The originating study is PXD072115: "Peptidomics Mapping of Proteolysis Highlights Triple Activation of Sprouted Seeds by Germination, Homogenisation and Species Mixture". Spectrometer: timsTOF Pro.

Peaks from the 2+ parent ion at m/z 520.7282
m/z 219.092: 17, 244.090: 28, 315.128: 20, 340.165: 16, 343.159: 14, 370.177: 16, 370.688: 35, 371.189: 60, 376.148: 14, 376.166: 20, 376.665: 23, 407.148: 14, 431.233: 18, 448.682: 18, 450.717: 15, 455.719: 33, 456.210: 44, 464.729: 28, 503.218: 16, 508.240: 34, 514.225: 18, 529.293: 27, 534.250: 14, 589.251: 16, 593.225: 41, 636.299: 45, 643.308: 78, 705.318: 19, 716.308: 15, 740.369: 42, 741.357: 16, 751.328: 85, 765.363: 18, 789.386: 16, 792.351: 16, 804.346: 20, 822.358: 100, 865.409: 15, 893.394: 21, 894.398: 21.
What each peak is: internal-AGDA = 315.128, b7++ = 376.166, b4 = 508.240, b6 = 636.299, b7 = 751.328, b8-H2O = 804.346, b8 = 822.358, a9 = 865.409, b9 = 893.394, b9 isotope = 894.398
Interpretation: TKDYAGDAAE
Posterior probability: 0.99
Elemental formula: C43H65N11O19
Cleavages seen: 5 of 9
Protein's organism: Cicer arietinum
Residues whose order the peaks leave open: T1-Y4, A5-G6